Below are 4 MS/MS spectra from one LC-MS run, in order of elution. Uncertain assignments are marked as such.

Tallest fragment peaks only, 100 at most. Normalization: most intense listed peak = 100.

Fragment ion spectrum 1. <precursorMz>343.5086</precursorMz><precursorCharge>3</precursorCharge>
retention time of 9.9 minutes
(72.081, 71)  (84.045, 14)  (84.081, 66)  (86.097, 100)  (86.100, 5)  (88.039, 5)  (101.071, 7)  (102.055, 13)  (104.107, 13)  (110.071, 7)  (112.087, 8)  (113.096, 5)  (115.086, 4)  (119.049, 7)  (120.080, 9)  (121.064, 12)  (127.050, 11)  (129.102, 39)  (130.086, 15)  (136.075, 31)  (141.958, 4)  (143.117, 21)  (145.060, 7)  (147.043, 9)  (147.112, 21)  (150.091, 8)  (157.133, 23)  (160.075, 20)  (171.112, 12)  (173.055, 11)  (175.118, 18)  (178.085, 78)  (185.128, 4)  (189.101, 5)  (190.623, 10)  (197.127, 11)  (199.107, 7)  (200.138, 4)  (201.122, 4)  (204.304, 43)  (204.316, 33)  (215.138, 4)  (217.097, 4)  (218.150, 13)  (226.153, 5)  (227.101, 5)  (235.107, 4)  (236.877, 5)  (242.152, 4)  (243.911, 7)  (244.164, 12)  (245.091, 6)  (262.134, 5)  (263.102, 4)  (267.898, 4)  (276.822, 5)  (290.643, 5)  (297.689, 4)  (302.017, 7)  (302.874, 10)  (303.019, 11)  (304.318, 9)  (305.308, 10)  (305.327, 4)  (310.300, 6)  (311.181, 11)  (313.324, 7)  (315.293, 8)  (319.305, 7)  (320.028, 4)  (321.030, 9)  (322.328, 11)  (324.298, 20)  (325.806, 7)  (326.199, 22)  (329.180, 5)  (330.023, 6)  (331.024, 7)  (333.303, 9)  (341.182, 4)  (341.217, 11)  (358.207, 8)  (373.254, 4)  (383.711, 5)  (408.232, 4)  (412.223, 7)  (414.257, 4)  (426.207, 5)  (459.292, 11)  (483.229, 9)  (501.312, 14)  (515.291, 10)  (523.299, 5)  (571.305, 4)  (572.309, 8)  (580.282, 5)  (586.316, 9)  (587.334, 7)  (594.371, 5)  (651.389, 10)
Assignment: (+42.01)-YGDGPRPPK, probability 0.75
Labelled peaks: 147.112 y1, 244.164 y2, 341.217 y3, 171.112 y3++, 594.371 y5, 297.689 y5++, 651.389 y6, 326.199 y6++, 383.711 y7++, 412.223 y8++, 263.102 b2, 129.102 y1-H2O, 130.086 y1-NH3, 226.153 y2-H2O, 245.091 b2-H2O, 178.085 a1, 235.107 a2, 311.181 internal GPR, 408.232 internal GPRP, 426.207 internal DGPR, 84.081 imm. K-NH3, 88.039 imm. D, 112.087 imm. R-NH3, 136.075 imm. Y

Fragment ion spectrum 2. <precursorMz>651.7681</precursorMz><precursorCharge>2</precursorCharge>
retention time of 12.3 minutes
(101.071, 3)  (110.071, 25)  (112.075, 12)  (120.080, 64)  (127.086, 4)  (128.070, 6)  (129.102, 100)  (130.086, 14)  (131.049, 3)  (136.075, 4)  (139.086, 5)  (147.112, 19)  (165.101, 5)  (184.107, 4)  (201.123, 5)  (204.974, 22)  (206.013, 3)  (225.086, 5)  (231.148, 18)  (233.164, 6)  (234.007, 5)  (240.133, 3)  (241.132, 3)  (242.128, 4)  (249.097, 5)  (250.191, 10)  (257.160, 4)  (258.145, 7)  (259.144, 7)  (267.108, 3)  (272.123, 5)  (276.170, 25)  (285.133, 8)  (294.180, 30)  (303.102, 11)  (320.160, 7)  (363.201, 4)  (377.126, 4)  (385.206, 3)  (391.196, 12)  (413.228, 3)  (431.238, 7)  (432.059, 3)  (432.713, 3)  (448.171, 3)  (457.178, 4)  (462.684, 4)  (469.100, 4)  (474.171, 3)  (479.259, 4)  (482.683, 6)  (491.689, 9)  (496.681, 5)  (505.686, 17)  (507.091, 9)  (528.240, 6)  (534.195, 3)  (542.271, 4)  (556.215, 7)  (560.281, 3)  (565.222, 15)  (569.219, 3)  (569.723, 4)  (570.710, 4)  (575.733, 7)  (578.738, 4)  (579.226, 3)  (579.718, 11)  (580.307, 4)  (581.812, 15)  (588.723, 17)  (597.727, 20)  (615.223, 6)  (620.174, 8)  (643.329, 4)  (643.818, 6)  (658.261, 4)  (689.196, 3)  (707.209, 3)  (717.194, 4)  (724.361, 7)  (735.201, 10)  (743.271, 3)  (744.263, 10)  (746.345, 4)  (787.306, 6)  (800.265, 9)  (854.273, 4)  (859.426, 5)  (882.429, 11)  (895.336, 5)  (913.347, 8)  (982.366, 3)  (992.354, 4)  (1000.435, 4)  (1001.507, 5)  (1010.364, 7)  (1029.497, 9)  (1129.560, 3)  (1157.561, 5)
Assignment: FKDLGEEHFK and an iron(III) ion in place of three protons (+52.911 Da), position not fixed by the fragments, probability 0.90
Labelled peaks: 147.112 y1, 294.180 y2, 431.238 y3, 560.281 y4, 746.345 y6, 859.426 y7, 276.170 b2, 129.102 y1-H2O, 130.086 y1-NH3, 413.228 y3-H2O, 542.271 y4-H2O, 259.144 b2-NH3, 110.071 imm. H, 120.080 imm. F

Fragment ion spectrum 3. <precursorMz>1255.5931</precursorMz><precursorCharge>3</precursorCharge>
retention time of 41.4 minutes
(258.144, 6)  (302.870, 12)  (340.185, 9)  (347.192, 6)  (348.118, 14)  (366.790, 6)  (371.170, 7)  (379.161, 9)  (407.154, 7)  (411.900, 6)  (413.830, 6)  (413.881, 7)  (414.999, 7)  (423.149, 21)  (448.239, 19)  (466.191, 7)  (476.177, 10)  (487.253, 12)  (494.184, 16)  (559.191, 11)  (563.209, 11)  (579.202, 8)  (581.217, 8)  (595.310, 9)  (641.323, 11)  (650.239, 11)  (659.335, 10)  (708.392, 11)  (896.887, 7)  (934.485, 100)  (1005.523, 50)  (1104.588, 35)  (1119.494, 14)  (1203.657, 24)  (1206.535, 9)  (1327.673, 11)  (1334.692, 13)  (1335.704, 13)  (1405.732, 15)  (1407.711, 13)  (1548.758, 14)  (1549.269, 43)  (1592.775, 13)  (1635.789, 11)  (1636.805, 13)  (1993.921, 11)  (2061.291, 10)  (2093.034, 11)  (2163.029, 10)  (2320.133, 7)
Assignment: DSYGASSPWC(+57.02)DYQLRPN(+0.98)FTIAMVVAPELFTAEK, probability 0.45; or DSYGASSPWC(+57.02)DYQ(+0.98)LRPNFTIAMVVAPELFTAEK, probability 0.35; or DSYGASSPWC(+57.02)DYQLRPNFTIAMVVAPELFTAEK at M+1, probability 0.10
Labelled peaks under the best match: 347.192 y3, 448.239 y4, 595.310 y5, 708.392 y6, 934.485 y8, 1005.523 y9, 1104.588 y10, 1203.657 y11, 1334.692 y12, 1405.732 y13, 1327.673 y23++, 1407.711 y24++, 1549.269 y26++, 1592.775 y27++, 423.149 b4, 494.184 b5, 581.217 b6, 258.144 y2-H2O, 659.335 y12-NH3++, 348.118 b3-H2O, 476.177 b5-H2O, 563.209 b6-H2O, 650.239 b7-H2O, 466.191 a5, 340.185 internal PEL, 371.170 internal SPW, 379.161 internal SYGA, 407.154 internal DYQ, 487.253 internal PELF, 559.191 internal PWC(+57.02)D, 1335.704 y12 isotope

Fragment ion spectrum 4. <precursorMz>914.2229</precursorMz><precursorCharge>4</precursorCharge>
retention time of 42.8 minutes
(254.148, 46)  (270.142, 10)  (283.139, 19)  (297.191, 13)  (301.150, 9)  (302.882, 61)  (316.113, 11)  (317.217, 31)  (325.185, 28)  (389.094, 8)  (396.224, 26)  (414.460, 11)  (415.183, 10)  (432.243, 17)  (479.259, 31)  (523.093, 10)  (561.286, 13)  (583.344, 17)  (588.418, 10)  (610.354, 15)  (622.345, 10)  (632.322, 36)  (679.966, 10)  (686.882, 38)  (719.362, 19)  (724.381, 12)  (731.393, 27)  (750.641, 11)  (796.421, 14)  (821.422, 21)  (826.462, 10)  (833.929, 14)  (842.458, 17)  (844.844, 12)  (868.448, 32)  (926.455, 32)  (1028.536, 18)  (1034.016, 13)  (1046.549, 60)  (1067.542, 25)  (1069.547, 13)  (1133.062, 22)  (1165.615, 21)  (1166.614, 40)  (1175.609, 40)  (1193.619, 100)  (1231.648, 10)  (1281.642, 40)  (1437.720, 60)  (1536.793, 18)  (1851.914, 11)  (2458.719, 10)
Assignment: (+42.01)-KLDALTTGFGFPVGAATLADEVGVDVAQHVAEDLGK, probability 0.40
Labelled peaks: 317.217 y3, 432.243 y4, 561.286 y5, 632.322 y6, 731.393 y7, 868.448 y8, 1067.542 y10, 1166.614 y11, 1281.642 y12, 1437.720 y14, 719.362 y14++, 1536.793 y15, 1851.914 y18, 926.455 y18++, 1133.062 y23++, 583.344 b5, 842.458 b8, 1046.549 b10, 1193.619 b11, 1028.536 b10-H2O, 1175.609 b11-H2O, 1165.615 a11, 254.148 internal PVG, 301.150 internal GAAT, 316.113 internal ADE, 325.185 internal PVGA, 396.224 internal PVGAA, 415.183 internal ADEV

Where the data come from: Sampled organism(s): Mus musculus. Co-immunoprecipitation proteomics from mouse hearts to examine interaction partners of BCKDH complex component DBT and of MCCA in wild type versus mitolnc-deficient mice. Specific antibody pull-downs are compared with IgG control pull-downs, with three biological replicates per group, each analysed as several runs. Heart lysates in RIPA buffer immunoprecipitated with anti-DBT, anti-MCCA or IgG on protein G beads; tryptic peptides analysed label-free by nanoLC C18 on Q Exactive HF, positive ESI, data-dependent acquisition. Sample details: treatment: anti-DBT antibody pull-down. The digest was prepared with trypsin. The peptide ions were fragmented by HCD.